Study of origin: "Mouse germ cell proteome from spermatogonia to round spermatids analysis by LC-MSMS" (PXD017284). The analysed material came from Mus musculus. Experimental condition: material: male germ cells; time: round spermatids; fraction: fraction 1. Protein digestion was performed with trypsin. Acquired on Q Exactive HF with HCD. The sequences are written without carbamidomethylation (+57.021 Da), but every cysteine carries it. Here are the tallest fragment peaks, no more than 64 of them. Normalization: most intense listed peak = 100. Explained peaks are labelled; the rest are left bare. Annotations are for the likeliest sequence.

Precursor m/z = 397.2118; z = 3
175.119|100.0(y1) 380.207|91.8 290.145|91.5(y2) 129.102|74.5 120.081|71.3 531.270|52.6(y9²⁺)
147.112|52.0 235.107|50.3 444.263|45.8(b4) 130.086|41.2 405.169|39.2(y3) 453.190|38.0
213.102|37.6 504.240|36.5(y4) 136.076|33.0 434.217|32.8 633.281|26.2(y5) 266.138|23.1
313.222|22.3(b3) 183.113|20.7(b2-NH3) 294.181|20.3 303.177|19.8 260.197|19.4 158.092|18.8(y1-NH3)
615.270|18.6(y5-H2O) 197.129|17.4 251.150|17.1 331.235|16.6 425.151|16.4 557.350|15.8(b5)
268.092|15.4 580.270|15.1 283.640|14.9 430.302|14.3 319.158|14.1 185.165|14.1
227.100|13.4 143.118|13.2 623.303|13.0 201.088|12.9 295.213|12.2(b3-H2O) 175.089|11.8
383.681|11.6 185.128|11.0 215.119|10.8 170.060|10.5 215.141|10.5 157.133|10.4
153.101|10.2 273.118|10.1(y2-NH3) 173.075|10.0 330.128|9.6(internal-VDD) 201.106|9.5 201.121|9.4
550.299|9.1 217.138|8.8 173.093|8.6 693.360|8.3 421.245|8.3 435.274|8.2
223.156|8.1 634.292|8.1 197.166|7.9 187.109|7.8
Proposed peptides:
#1 KAIMIEVDDR (99%)
Formula: C50H88N14O17S | Precursor error: -3.1 ppm | Intensity explained: 34% | Backbone bonds with an ion: 8 of 9 | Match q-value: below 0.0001 | Organism: Mus musculus | Neutral mass: 1188.614 Da